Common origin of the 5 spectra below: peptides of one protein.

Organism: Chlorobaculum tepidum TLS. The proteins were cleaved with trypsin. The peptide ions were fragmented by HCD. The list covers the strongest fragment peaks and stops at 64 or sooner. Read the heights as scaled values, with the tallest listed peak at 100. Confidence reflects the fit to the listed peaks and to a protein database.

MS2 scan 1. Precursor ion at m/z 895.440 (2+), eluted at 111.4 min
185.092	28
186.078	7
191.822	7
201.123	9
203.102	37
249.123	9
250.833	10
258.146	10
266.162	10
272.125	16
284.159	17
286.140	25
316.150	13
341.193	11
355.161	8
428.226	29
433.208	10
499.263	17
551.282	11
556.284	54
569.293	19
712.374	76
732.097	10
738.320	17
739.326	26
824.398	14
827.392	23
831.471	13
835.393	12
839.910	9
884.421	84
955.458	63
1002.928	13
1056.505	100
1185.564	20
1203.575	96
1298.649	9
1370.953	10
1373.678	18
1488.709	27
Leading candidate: TTVDGLFTAGDGVGASGHK (very high, 99%)
Matched peaks: y12 = 1056.505, y13 = 1203.575, y10 = 884.421, y8 = 712.374, y11 = 955.458, y6 = 556.284, b2 = 203.102, y4 = 428.226, b2-H2O = 185.092, y16 = 1488.709, internal DGL = 286.140, y9 = 827.392, y13-H2O = 1185.564, b6-H2O = 569.293, y15 = 1373.678, y5 = 499.263, b3-H2O = 284.159, internal VDG = 272.125, internal TVD = 316.150, y3 = 341.193, internal DGLF = 433.208, y2-H2O = 266.162, y14-H2O = 1298.649, internal FT = 249.123, internal TV = 201.123

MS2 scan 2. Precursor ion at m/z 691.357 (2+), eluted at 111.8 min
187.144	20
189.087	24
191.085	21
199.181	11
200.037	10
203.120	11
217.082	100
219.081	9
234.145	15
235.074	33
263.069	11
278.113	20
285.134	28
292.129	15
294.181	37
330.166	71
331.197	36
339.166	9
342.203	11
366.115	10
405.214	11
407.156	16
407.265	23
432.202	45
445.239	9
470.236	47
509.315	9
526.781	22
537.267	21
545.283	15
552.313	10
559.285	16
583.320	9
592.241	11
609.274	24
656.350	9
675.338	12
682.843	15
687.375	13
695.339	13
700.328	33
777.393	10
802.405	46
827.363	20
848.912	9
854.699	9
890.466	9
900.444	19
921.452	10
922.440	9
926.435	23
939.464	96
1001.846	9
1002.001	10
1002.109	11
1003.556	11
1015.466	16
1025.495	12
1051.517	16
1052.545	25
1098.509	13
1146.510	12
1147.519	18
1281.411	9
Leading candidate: SELIHDKNNPSK (very high, 99%)
Matched peaks: b2 = 217.082, y8 = 939.464, b3 = 330.166, y8^2 = 470.236, y7 = 802.405, y3 = 331.197, y9 = 1052.545, a2 = 189.087, y9^2 = 526.781, b9 = 1051.517, y5 = 559.285, y2 = 234.145, prec-NH3^2 = 682.843, y6 = 687.375, b6 = 695.339, y8-H2O = 921.452, b6-H2O^2 = 339.166, y4 = 445.239, y10^2 = 583.320, y8-NH3 = 922.440

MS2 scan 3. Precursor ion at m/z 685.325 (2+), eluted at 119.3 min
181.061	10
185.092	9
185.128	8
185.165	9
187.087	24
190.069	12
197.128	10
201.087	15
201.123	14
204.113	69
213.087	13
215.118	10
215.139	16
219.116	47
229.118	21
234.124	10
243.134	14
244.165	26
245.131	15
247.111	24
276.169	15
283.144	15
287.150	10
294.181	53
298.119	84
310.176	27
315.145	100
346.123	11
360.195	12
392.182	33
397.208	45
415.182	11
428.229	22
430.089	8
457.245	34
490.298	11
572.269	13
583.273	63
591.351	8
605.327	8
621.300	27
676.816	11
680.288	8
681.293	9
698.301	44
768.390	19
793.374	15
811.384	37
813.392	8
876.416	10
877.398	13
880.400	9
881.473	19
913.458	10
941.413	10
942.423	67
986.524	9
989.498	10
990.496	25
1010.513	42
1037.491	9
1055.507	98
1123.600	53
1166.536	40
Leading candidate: WQIMIN(deam)GESYK (very high, 99%)
Matched peaks: b2 = 315.145, y9 = 1055.507, b2-NH3 = 298.119, y8 = 942.423, y5 = 583.273, y3 = 397.208, y6 = 698.301, y10-NH3 = 1166.536, y7 = 811.384, y2 = 310.176, b3 = 428.229, internal IN(deam) = 229.118, y7-H2O = 793.374, internal IM = 245.131, internal IN(deam)-CO = 201.123, prec-NH3^2 = 676.816, internal IN(deam)GE = 415.182, a2 = 287.150, y9-H2O = 1037.491, y6-H2O = 680.288

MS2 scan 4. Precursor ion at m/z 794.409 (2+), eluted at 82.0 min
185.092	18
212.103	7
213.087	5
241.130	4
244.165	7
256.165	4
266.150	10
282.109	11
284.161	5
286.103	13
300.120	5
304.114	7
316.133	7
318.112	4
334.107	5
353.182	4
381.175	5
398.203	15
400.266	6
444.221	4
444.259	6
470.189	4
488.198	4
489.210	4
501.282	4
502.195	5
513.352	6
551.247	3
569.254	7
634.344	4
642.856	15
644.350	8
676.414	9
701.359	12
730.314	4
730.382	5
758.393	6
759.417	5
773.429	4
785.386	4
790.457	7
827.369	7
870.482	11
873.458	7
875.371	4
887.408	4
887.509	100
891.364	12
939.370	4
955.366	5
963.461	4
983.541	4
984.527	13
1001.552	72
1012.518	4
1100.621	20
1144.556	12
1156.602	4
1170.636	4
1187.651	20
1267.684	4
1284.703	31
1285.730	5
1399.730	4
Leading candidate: STDPSVNPNYIRPK (very high, 99%)
Matched peaks: y7 = 887.509, y8 = 1001.552, y11 = 1284.703, y10 = 1187.651, y9 = 1100.621, internal PS = 185.092, y11^2 = 642.856, internal PSVN = 398.203, y8-NH3 = 984.527, b3-H2O = 286.103, internal DPS-H2O = 282.109, y7-NH3 = 870.482, internal PSV-H2O = 266.150, y5 = 676.414, internal PNYIR = 644.350, y2 = 244.165, y6 = 790.457, b3 = 304.114, internal NP = 212.103, b6-H2O = 569.254, y3 = 400.266, y4 = 513.352, y7^2 = 444.259, internal DP = 213.087, internal PSV = 284.161, internal DPS = 300.120, b5 = 488.198, y10-NH3 = 1170.636, internal NPNY = 489.210, y12 = 1399.730, y11-NH3 = 1267.684, y8^2 = 501.282, y6-NH3 = 773.429, y11-NH3^2 = 634.344, b5-H2O = 470.189

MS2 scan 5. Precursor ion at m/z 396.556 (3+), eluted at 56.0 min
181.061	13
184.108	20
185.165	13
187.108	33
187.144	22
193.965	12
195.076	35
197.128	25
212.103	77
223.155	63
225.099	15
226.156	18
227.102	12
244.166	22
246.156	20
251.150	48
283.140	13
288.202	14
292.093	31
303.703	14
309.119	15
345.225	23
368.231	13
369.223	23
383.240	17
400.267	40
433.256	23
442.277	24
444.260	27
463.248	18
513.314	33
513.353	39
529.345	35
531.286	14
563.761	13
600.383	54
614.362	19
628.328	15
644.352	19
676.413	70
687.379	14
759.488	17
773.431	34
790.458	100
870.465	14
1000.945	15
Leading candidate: SVNPNYIRPK (very high, 99%)
Matched peaks: y6 = 790.458, y5 = 676.413, y3 = 400.267, y4 = 513.353, y6-NH3 = 773.431, b2 = 187.108, y7^2 = 444.260, internal YIR = 433.256, y2 = 244.166, internal PNYIR = 644.352, y2-H2O = 226.156, y3-NH3 = 383.240, b3-H2O = 283.140

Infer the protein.
Adenylylsulfate reductase, alpha subunit (apsA, Q8KE27).

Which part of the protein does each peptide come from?
WQIMINGESYK (152-162), SELIHDKNNPSK (193-204), TTVDGLFTAGDGVGASGHK (446-464), STDPSVNPNYIRPK (519-532), SVNPNYIRPK (523-532).

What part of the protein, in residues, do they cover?
Sequence coverage is 9% (56 of 658 residues).